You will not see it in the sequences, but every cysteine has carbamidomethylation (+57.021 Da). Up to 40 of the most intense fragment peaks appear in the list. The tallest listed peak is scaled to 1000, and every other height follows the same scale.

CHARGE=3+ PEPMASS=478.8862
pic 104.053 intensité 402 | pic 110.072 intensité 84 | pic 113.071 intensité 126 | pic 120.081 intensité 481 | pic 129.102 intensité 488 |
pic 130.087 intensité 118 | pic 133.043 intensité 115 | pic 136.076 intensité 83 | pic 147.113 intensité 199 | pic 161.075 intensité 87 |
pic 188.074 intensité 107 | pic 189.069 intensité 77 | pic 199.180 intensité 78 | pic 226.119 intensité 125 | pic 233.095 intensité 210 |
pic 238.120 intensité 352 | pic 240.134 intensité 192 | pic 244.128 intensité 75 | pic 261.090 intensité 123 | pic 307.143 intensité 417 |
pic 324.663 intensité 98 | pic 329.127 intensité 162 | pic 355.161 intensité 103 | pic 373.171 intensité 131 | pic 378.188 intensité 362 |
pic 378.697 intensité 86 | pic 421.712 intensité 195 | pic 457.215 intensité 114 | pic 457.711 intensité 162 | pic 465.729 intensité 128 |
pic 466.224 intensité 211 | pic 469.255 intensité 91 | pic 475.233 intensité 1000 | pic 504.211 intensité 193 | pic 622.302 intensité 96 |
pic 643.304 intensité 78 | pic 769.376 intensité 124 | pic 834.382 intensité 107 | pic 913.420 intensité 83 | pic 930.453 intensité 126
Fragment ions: 104.05 [Imm-M], 120.08 [Imm-F], 129.10 [y1-H2O], 130.09 [y1-NH3], 133.04 [Imm-C(cam)], 147.11 [y1], 233.10 [a2], 238.12 [y4++], 244.13 [KD internal], 261.09 [b2], 307.14 [y2], 329.13 [PAC internal], 355.16 [EKD-H2O internal], 373.17 [EKD internal], 457.22 [y8-H2O++], 457.71 [y8-NH3++], 466.22 [y8++], 475.23 [y4], 504.21 [b4], 622.30 [y5], 643.30 [y11-H2O++], 834.38 [y7], 913.42 [y8-H2O]
Top candidate: MEKDPQ[Ammonia-loss]TFPACK, 70%

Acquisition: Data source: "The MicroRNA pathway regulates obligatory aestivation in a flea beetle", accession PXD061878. This sample is of Psylliodes chrysocephalus origin. Experimental condition: material: whole body, adult females (pool of 4). Peptides were generated by digestion with trypsin. MS2 spectra: HCD, acquired on Q Exactive.